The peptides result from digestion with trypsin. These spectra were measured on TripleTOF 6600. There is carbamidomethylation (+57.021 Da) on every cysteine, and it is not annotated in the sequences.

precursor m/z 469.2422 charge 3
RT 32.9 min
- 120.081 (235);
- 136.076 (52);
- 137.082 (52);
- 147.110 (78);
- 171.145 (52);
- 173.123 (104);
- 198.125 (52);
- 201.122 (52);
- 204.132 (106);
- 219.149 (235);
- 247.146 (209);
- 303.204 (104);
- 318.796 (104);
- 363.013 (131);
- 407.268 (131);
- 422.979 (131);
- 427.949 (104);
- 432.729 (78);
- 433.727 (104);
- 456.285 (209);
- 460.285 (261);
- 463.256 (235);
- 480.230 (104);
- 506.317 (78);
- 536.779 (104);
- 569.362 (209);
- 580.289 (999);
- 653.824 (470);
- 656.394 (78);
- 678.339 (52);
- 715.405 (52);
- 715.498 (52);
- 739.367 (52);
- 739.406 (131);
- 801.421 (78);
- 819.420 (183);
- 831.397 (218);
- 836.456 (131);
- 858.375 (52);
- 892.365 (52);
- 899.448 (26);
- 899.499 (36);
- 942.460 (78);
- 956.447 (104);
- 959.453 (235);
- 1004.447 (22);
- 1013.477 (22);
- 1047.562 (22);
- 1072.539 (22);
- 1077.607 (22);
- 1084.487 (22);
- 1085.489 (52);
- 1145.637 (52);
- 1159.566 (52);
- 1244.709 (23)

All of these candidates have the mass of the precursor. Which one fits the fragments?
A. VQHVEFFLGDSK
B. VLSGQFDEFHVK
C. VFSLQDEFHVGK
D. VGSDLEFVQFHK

The answer is C.

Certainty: secure
Identified fragments:
120.081	Imm-F
147.110	y1
201.122	internal SL
204.132	y2
219.149	a2
247.146	b2
303.204	y3
480.230	y8++
536.779	y9++
580.289	y10++
653.824	y11++
831.397	y7
959.453	y8
1072.539	y9
1085.489	b9-H2O
1159.566	y10